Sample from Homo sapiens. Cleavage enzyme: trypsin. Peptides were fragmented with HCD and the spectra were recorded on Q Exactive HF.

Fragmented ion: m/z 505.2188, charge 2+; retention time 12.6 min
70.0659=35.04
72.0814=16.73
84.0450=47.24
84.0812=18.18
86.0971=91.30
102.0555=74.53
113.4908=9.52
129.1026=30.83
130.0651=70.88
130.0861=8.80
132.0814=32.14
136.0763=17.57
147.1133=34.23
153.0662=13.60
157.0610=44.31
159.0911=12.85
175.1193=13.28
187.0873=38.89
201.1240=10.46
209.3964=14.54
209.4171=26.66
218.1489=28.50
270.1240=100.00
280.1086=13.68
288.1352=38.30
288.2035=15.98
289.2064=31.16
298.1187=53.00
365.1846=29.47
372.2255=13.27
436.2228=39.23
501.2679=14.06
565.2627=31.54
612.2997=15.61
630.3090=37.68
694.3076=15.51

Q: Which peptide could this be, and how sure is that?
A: EWEEAM(+15.99)AK 99%

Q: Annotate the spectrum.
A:
- 147.1133: y(1) +K
- 218.1489: y(2) +A
- 365.1846: y(3) +M(+15.99)
- 436.2228: y(4) +A
- 565.2627: y(5) +E
- 694.3076: y(6) +E
- 129.1026: y(1)-H2O
- 130.0861: y(1)-NH3
- 201.1240: y(2)-NH3
- 372.2255: y(4)-CH4SO
- 501.2679: y(5)-CH4SO
- 630.3090: y(6)-CH4SO
- 298.1187: b(2)-H2O
- 102.0555: a(1)
- 288.1352: a(2)
- 84.0450: immonium E-H2O
- 84.0812: immonium K-NH3
- 159.0911: immonium W

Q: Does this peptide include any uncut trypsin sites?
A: The peptide contains none.